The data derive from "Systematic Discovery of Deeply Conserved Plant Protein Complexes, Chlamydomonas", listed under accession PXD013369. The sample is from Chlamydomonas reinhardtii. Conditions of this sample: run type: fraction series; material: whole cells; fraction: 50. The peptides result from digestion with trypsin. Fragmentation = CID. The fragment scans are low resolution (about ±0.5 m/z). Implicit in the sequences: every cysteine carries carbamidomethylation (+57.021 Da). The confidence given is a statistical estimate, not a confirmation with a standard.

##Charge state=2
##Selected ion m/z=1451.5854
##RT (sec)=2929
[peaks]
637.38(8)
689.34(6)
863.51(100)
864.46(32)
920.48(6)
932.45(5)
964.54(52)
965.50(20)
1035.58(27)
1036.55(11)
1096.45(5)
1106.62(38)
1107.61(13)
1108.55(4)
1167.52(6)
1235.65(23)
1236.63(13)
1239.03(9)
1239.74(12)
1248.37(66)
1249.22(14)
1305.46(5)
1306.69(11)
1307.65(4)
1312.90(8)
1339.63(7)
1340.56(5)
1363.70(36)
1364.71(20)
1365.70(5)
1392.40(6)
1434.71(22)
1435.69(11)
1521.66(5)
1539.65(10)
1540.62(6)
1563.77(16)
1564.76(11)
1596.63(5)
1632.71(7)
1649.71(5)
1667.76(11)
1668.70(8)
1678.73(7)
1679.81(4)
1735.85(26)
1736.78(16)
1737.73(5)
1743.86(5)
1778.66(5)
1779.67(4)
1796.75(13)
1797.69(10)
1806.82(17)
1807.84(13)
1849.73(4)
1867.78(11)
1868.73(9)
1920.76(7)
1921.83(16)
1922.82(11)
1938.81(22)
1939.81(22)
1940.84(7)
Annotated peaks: y5 (637.38); y7 (863.51); y7 iso1 (864.46); y8 (964.54); y8 iso1 (965.50); y9 (1035.58); y9 iso1 (1036.55); b9 (1096.45); y10 (1106.62); y10 iso1 (1107.61); b10 (1167.52); y11 (1235.65); y11 iso1 (1236.63); y24++ (1248.37); y12 (1306.69); y12 iso1 (1307.65); y25++ (1312.90); b12 (1339.63); b12 iso1 (1340.56); y13 (1363.70); y13 iso1 (1364.71); y14 (1434.71); y14 iso1 (1435.69); b14-H2O (1521.66); b14 (1539.65); b14 iso1 (1540.62); y15 (1563.77); y15 iso1 (1564.76); b15 (1596.63); b16-H2O (1649.71); b16 (1667.76); b16 iso1 (1668.70); y16 (1678.73); y16 iso1 (1679.81); y17 (1735.85); y17 iso1 (1736.78); b17-H2O (1778.66); b17-H2O iso1 (1779.67); b17 (1796.75); b17 iso1 (1797.69); y18 (1806.82); y18 iso1 (1807.84); b18-H2O (1849.73); b18 (1867.78); b18 iso1 (1868.73); b19-H2O (1920.76); y19 (1921.83); y19 iso1 (1922.82); b19 (1938.81); b19 iso1 (1939.81)
Potential peptides:
1) MFEPMETDDAGDEAGAEAATPETMTER	99%
Mods: none
Molecular formula: C117H180N30O50S3
Intensity explained: 90%
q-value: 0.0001
Precursor neutral mass: 2901.156 Da